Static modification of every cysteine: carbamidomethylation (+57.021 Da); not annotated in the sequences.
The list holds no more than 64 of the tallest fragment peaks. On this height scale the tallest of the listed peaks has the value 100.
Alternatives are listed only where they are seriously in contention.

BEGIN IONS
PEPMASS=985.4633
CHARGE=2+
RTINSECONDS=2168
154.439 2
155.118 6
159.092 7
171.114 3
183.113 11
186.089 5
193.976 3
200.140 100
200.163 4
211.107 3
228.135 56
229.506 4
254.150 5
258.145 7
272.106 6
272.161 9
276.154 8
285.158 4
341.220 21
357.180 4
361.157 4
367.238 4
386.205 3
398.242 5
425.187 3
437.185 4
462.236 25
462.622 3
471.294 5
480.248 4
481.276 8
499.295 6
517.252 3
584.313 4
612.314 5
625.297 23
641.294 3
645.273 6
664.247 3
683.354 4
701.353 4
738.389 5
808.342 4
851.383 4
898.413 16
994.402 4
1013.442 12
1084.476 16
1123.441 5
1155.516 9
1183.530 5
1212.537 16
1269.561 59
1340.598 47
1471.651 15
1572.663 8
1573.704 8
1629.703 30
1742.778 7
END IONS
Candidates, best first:
1. NILGTMAGGAADCLYWEK, probability 99%
Molecular formula: C86H132N22O27S2
Precursor error: +2.4 ppm
Backbone bonds with an ion: 15 of 17
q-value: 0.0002
Order not fixed by the main ion series: N1-I2, E17-K18
Ion assignments: Imm-W (159.092); int LG (171.114); int AGG (186.089); a2 (200.140); b2-NH3 (211.107); b2 (228.135); int LGT-H2O (254.150); y2-H2O (258.145); int LGT (272.161); y2 (276.154); b3 (341.220); int GTMA (361.157); b4 (398.242); int CLY (437.185); y3 (462.236); a5 (471.294); b5-H2O (481.276); b5 (499.295); b6-H2O (612.314); y4 (625.297); b7-H2O (683.354); y5 (738.389); y6 (898.413); y7 (1013.442); y8 (1084.476); y9 (1155.516); y10 (1212.537); y11 (1269.561); y12 (1340.598); y13 (1471.651); y14 (1572.663); y15 (1629.703); y16 (1742.778)

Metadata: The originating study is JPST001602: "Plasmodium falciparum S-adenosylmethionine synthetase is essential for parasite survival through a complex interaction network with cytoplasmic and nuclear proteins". Conditions of this sample: organism: Plasmodium falciparum; strain: NF54; extract: streptavidin pull-down of biotinylated proteins; method: nanoLC-MS/MS Orbitrap Exploris 480 DDA positive mode. The peptides come from proteins digested with trypsin. The data were collected using HCD fragmentation.